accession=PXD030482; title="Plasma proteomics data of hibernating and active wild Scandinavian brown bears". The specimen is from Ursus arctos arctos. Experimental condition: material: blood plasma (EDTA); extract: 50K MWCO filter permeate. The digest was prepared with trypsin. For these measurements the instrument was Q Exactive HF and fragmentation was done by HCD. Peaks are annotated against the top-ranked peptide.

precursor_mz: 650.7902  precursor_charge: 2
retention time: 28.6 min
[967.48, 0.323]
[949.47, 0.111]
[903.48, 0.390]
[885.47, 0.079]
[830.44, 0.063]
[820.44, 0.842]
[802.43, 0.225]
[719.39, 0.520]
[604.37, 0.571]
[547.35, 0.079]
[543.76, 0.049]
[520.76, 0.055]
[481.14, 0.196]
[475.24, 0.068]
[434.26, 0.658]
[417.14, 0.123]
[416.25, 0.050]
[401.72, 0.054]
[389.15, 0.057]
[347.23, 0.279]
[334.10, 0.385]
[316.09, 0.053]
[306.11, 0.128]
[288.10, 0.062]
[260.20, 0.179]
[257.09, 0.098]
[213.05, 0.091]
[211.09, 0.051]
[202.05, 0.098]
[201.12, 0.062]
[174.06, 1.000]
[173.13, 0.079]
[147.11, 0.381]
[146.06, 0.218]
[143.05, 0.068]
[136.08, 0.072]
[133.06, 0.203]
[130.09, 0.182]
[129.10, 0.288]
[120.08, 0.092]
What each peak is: 820.44: y8, 434.26: y4, 604.37: y6, 719.39: y7, 903.48: y9-64, 334.10: b2, 147.11: y1, 967.48: y9, 129.10: y1-18, 347.23: y3, 802.43: y8-18, 481.14: b3, 130.09: y1-17, 260.20: y2, 306.11: a2, 417.14: b3-64, 949.47: y9-18, 173.13: internal IS-28, 547.35: y5, 475.24: y9-18^2, 201.12: internal IS, 401.72: y8-18^2, 316.09: b2-18, 416.25: y4-18
Candidate sequences: {"DW(diox)M(ox)TDGISSLK": "high, 90%"}
PTMs: dioxidation on W2 and oxidation on M3; Formula: C54H85N13O22S; Precursor error: +0.4 ppm; Bond coverage: 9 of 10; Measured neutral mass: 1299.566 Da; Order taken from the database: D1-W2